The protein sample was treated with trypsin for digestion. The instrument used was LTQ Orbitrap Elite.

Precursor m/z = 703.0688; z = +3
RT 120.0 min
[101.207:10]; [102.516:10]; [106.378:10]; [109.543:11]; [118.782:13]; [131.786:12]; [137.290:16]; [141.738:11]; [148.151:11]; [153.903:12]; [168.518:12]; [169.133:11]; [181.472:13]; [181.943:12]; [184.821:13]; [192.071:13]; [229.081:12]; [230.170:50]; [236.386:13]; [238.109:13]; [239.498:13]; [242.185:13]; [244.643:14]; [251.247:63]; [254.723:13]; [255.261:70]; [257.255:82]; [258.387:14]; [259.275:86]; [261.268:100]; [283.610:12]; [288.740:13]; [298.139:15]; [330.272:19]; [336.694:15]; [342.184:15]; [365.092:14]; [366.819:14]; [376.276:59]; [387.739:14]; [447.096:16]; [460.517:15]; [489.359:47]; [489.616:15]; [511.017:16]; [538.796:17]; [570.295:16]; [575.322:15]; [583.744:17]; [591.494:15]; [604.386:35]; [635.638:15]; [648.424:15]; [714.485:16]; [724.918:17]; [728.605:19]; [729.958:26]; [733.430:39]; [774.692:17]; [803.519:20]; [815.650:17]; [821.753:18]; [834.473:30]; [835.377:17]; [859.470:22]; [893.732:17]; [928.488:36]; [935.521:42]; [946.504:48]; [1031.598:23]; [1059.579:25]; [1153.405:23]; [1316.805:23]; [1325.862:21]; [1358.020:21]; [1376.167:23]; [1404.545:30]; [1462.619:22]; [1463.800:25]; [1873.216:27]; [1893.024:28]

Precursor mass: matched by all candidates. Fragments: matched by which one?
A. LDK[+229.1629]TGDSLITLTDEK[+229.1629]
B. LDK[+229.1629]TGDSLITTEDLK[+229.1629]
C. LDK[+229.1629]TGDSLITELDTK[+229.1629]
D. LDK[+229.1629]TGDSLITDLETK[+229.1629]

Best fit: B

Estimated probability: 99%
Ion assignments: {"230.170": "whole tag", "376.276": "y1", "489.359": "y2", "604.386": "y3", "733.430": "y4", "834.473": "y5", "859.470": "b6", "928.488": "b7-H2O", "935.521": "y6", "946.504": "b7", "1031.598": "a8", "1059.579": "b8"}